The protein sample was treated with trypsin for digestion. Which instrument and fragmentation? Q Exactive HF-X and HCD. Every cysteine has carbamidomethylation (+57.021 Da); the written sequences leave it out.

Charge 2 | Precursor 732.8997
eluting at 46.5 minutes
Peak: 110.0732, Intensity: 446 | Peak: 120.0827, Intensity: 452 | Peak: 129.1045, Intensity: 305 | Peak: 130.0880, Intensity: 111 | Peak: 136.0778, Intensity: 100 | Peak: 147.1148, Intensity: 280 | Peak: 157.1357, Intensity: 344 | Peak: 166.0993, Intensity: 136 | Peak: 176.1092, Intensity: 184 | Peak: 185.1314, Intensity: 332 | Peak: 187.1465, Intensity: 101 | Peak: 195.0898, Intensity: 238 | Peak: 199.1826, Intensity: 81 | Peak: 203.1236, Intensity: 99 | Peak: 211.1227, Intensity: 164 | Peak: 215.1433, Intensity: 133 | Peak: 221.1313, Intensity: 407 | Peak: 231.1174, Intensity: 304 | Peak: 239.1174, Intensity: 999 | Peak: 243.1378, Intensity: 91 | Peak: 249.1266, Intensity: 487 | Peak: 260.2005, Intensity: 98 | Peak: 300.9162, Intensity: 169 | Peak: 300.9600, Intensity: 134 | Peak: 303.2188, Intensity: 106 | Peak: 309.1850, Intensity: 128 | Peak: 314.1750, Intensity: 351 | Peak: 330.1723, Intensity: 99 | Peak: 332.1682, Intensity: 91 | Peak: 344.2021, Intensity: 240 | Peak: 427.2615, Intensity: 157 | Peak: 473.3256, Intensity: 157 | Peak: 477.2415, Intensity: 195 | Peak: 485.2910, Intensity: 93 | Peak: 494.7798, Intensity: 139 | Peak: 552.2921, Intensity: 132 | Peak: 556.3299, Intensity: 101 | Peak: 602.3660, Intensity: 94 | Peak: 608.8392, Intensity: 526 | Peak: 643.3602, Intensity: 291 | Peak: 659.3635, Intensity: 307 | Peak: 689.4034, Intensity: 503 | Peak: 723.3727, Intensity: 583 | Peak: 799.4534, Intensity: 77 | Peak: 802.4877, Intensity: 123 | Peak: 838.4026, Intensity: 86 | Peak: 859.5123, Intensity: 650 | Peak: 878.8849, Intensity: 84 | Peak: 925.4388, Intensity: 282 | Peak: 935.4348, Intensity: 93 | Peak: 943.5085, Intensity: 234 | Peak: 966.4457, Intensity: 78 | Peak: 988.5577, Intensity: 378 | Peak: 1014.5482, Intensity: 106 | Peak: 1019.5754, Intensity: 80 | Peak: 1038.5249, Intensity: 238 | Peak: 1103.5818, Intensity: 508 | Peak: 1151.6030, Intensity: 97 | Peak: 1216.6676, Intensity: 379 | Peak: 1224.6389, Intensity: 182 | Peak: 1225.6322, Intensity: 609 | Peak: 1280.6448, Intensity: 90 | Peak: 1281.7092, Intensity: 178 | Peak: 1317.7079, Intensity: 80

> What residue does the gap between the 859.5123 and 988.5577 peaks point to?
That is a gap of 129.0454, so it matches glutamate (E) (residue mass 129.0426).

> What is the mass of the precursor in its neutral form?
Computed: 1463.785 Da. Method: (m/z − 1.00728) × 2.

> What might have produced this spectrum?
FTLDEGLSEAVRK, very strong, 99%

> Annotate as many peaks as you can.
120.0827,imm. F
129.1045,y1-H2O
130.0880,y1-NH3
147.1148,y1
187.1465,internal-TL-CO
215.1433,internal-TL
221.1313,a2
231.1174,b2-H2O
249.1266,b2
303.2188,y2
330.1723,internal-TLD
344.2021,b3-H2O
473.3256,y4
477.2415,b4
494.7798,y9++
552.2921,y10++
602.3660,y5
608.8392,y11++
659.3635,y12++
689.4034,y6
802.4877,y7
859.5123,y8
988.5577,y9
1103.5818,y10
1216.6676,y11
1317.7079,y12
Likely co-fragmented peptide: FGGGNILMKPAVAGSGVSAGGPVR (3+), giving y5 485.2910, y6 556.3299, y7 643.3602, y9 799.4534, y11 943.5085, y12 1014.5482, y15 1281.7092